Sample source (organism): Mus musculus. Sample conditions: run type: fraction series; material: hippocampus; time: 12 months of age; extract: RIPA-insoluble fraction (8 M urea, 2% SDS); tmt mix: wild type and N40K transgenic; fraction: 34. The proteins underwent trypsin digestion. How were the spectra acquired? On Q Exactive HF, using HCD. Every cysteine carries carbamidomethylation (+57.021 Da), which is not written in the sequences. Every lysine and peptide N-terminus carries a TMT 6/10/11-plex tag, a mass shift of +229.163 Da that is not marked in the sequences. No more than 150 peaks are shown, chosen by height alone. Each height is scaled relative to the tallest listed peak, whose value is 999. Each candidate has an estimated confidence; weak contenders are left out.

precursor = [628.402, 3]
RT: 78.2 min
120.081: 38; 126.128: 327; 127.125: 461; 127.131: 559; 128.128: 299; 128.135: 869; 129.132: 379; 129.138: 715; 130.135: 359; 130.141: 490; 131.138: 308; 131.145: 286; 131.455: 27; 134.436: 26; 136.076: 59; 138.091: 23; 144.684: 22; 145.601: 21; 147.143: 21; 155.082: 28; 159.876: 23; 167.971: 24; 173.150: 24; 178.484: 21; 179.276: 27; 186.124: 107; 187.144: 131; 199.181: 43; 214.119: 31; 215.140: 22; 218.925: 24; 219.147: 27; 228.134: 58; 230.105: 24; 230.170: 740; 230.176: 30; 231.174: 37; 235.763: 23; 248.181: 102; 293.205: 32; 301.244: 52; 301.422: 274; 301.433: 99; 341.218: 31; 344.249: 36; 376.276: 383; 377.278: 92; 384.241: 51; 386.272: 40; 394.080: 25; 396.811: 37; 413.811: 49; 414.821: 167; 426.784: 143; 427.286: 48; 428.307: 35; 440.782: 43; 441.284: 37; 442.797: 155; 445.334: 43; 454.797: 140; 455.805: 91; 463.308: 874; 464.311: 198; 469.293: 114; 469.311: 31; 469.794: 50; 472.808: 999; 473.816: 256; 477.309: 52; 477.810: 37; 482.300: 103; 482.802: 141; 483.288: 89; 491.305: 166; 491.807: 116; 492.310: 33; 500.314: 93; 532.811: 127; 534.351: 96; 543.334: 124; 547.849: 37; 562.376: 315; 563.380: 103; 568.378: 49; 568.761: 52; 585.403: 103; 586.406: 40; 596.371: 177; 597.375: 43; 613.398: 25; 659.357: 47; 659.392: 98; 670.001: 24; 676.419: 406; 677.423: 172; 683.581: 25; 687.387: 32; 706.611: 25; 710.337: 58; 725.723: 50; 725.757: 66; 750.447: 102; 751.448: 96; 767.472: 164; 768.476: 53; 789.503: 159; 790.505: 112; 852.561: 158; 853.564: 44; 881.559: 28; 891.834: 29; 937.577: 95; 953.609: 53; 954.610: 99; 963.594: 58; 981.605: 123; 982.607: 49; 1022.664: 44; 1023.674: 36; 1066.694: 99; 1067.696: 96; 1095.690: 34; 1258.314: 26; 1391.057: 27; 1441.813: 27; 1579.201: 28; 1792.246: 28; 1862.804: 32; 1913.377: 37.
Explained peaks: 376.28 is y1+ +K; 463.31 is y2+ +S; 562.38 is y3+ +V; 676.42 is y4+ +N; 789.50 is y5+ +L; 386.27 is b1+ +R; 500.31 is b2+ +N; 613.40 is b3+ +I; 767.47 is b5+ +PG; 384.24 is b5++; 440.78 is b6++ +I; 981.61 is b7+ +T; 491.31 is b7++; 547.85 is b8++ +L; 659.39 is y4-NH3+; 482.30 is b2-H2O+; 483.29 is b2-NH3+; 596.37 is b3-NH3+; 750.45 is b5-NH3+; 963.59 is b7-H2O+; 585.40 is a3+; 953.61 is a7+; 341.22 is int(LLN); 230.17 is whole tag; 126.13 is reporter; 127.13 is reporter; 127.13 is reporter; 128.13 is reporter; 128.14 is reporter; 129.13 is reporter; 129.14 is reporter; 130.14 is reporter; 130.14 is reporter; 131.14 is reporter; 131.15 is reporter; 231.17 is whole tag isotope; 377.28 is y1+ isotope; 441.28 is b6++ isotope; 464.31 is y2+ isotope; 491.81 is b7++ isotope; 492.31 is b7++ 2nd isotope; 563.38 is y3+ isotope; 586.41 is a3+ isotope; 597.38 is b3-NH3+ isotope; 677.42 is y4+ isotope; 751.45 is b5-NH3+ isotope; 768.48 is b5+ isotope; 790.51 is y5+ isotope; 982.61 is b7+ isotope
Match: RNIPGITLLNVSK - 99%
Molecular formula: C79[13C]8H153N21[15N]2O22
Theoretical neutral mass: 1882.1770 Da
Explained intensity: 65%
Cleavages seen: 11 of 12
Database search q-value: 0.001
Protein match: Large ribosomal subunit protein uL4 (Rpl4, Q9D8E6)
Protein positions: 222-234
Species: Mus musculus
Order not shown by the fragments: P4-G5